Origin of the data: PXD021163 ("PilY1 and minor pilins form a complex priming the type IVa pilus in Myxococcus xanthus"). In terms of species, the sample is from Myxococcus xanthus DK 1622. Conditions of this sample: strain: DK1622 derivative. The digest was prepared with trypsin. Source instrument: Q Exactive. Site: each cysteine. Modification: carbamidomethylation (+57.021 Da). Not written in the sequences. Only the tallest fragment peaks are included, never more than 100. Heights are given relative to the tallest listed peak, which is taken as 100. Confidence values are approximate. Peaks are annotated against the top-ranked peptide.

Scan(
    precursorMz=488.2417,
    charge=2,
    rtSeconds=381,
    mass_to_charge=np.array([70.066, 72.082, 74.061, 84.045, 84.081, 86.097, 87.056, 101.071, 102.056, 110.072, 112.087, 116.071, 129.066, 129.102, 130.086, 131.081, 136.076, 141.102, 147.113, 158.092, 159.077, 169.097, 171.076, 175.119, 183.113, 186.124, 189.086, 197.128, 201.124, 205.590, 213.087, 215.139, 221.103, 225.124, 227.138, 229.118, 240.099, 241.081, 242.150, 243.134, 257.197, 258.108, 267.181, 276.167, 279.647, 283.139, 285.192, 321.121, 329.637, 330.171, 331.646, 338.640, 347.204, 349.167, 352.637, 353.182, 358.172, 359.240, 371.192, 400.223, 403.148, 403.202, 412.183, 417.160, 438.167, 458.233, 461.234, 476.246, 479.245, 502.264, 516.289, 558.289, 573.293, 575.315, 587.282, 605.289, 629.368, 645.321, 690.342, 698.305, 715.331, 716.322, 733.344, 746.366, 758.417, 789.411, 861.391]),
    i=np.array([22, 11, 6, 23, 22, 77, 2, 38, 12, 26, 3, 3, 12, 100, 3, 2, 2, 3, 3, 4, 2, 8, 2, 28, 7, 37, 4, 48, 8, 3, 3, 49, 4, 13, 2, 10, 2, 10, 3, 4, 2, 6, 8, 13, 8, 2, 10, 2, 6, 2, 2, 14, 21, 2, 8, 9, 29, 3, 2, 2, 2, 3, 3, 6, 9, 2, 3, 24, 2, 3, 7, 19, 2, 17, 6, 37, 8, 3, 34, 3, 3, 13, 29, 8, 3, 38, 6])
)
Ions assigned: imm T at 74.061, imm E-H2O at 84.045, imm L/I at 86.097, imm Q at 101.071, a1 at 102.056, imm R-NH3 at 112.087, y1-NH3 at 158.092, y1 at 175.119, a2 at 215.139, b2-H2O at 225.124, b2 at 243.134, y2 at 276.167, y3 at 347.204, b3-H2O at 353.182, y6-H2O 2+ at 358.172, b3 at 371.192, y4-H2O at 458.233, y4 at 476.246, y5-H2O at 587.282, y5 at 605.289, y6-H2O at 715.331, y6-NH3 at 716.322, y6 at 733.344
Possible identities:
  EIQEEATR, probability 99%
Mods: none
Formula: C39H66N12O17
Error: +2.0 ppm
Bonds covered: 6 of 7
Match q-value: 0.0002
Protein match: TIGR04563 family protein (MXAN_4361, Q1D489)
Protein positions: 71-78
Protein's organism: Myxococcus xanthus
Neutral mass: 974.469 Da
Order not shown by the fragments: E1-I2